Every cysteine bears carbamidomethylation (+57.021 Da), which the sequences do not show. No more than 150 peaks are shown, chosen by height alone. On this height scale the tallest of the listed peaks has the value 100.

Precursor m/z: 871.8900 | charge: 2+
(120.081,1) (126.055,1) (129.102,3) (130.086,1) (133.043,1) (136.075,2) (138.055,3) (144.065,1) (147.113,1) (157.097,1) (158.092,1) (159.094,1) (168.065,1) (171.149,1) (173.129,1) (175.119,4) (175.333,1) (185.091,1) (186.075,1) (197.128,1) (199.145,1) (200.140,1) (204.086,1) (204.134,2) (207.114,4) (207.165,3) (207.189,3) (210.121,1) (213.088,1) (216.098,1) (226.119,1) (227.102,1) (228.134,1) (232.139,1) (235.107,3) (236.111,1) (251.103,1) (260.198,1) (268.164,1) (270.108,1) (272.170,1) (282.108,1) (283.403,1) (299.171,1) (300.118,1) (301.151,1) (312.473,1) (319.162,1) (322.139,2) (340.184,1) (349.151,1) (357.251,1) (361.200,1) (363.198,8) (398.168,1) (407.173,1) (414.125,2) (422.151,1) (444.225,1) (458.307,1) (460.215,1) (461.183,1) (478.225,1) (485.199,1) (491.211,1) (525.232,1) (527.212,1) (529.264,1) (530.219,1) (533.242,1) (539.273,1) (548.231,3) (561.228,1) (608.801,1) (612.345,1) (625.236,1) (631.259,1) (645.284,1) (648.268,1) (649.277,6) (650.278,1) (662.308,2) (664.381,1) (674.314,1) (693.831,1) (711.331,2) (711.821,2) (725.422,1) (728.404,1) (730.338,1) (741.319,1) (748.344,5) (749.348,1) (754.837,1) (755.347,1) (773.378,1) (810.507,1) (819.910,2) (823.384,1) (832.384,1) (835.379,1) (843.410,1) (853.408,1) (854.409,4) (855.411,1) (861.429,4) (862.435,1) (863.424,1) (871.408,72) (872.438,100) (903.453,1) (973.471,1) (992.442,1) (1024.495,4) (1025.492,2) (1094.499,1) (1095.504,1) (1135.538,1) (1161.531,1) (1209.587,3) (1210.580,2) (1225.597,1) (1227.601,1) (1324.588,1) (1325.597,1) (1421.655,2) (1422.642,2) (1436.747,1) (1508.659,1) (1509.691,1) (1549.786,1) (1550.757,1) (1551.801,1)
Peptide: AYSPDGQYIVTGGDDGK (confidence 99%)
Molecular formula: C75H111N19O29
Error: -8.1 ppm
Protein match: Periodic tryptophan protein 2 homolog (PWP2, Q15269)
Residues: 380-396
Taxon: Homo sapiens
Peak identities: 129.102 (y1-H2O), 130.086 (y1-NH3), 136.075 (imm. Y), 147.113 (y1), 157.097 (internal SP-CO), 185.091 (internal SP), 204.134 (y2), 207.114 (a2), 213.088 (internal PD), 216.098 (internal TGG), 235.107 (b2), 236.111 (b2 iso1), 251.103 (internal YS), 270.108 (internal PDG), 282.108 (internal SPD-H2O), 300.118 (internal SPD), 301.151 (y3-H2O), 319.162 (y3), 322.139 (b3), 349.151 (internal GQY), 398.168 (internal PDGQ), 491.211 (y5), 530.219 (y6-H2O), 548.231 (y6), 561.228 (internal PDGQY), 631.259 (y7-H2O), 649.277 (y7), 650.278 (y7 iso1), 674.314 (internal PDGQYI), 711.331 (y14++), 730.338 (y8-H2O), 748.344 (y8), 749.348 (y8 iso1), 754.837 (y15++), 843.410 (y9-H2O), 861.429 (y9), 862.435 (y9 iso1), 1024.495 (y10), 1025.492 (y10 iso1), 1094.499 (b10), 1095.504 (b10 iso1), 1135.538 (y11-NH3), 1209.587 (y12), 1210.580 (y12 iso1), 1324.588 (y13), 1325.597 (y13 iso1), 1421.655 (y14)

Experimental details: Species: Homo sapiens. The sample: strain: OVISE; material: cultured cells; genotype: ARID1A mutant with tet-inducible wild-type ARID1A; treatment: vehicle (DMSO); time: 96 h; medium: RPMI 1640 with 10% fetal calf serum. Fragmentation was done with HCD.